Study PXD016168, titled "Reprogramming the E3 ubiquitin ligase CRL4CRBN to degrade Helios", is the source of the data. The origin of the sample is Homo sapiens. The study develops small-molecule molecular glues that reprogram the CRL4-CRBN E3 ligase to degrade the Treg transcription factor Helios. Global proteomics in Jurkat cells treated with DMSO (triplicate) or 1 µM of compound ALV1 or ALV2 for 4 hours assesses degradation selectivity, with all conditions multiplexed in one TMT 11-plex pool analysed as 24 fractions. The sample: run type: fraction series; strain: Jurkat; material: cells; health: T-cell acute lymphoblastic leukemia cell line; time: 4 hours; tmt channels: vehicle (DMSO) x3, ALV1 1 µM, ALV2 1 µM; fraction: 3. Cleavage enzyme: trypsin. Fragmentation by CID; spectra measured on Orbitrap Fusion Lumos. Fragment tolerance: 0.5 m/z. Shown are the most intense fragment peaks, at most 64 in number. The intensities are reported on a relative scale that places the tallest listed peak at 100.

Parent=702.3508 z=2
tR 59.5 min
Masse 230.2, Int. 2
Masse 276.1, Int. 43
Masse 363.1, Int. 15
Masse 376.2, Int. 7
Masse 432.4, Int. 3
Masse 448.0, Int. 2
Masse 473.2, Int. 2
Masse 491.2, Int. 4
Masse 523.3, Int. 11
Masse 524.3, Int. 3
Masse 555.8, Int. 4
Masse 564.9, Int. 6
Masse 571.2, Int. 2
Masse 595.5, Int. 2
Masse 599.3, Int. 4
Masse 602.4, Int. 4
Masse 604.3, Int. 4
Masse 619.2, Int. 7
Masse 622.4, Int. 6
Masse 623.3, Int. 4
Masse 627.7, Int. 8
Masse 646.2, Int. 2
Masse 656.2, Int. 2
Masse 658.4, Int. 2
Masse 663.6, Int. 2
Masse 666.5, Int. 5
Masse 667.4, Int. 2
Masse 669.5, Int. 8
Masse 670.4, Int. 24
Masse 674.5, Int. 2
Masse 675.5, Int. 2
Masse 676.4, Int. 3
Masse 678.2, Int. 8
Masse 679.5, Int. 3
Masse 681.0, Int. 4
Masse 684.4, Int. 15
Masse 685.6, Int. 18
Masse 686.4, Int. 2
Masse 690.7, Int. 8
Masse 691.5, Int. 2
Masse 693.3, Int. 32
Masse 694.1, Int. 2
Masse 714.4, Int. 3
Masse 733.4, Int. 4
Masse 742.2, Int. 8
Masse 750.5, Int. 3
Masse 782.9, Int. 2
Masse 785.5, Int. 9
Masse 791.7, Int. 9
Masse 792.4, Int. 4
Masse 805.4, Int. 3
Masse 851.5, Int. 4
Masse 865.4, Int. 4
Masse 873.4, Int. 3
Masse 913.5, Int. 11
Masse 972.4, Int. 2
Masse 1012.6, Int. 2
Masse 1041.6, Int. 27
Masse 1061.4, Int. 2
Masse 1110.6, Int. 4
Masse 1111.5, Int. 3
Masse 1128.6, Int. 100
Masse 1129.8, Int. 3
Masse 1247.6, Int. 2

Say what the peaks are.
mz,ion
1128.6,b7
276.1,y2
693.3,parent-H2O++
1041.6,b6
363.1,y3
913.5,b5
785.5,b4
619.2,y5
1110.6,b7-H2O
491.2,y4
599.3,b3
1129.8,b7 iso1
805.4,y6
473.2,y4-H2O
1061.4,y8

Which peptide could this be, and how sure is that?
[TMT6plex]-IQQWQQSPC[Carbamidomethyl] (confident)

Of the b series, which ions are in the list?
b3, b4, b5, b6 and b7.